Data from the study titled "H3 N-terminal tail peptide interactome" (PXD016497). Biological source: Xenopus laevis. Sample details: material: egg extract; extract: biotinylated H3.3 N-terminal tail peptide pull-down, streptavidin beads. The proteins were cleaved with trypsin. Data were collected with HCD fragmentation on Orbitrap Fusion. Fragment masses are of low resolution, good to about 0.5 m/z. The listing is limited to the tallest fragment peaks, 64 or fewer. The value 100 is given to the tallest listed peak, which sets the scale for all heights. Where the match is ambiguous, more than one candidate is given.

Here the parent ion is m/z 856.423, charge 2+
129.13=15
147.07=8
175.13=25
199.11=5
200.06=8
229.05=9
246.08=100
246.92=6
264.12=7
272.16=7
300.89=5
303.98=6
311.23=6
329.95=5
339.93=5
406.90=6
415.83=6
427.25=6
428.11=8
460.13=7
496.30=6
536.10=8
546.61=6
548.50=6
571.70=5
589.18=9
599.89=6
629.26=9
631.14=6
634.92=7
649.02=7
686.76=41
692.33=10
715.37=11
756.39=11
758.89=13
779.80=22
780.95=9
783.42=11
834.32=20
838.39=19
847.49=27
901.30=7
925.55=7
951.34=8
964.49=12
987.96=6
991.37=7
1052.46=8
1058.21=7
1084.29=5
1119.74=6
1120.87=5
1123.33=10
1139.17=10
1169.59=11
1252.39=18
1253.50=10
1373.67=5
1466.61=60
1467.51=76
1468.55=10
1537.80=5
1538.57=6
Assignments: 175.13 -> y1 +R | 246.08 -> y2 +A | 951.34 -> y8 | 1052.46 -> y9 +T | 1123.33 -> y10 +A | 303.98 -> b3 +GVF | 589.18 -> b5 +RE | 991.37 -> b9 | 1466.61 -> b13 | 229.05 -> y2-NH3 | 1538.57 -> y13-NH3 | 129.13 -> a2 | 834.32 -> a8 | 1252.39 -> y11 or b11 | 847.49 -> precursor-H2O(2+)
Peptide: GVFREATTEFNVDAR
How sure: confident
Calculated mass: 1710.8325 Da
Matched intensity: 40%
Bonds covered: 7 of 14
Residues the ladder does not order: G1-F3, R4-E5, T8-E9, F10-D13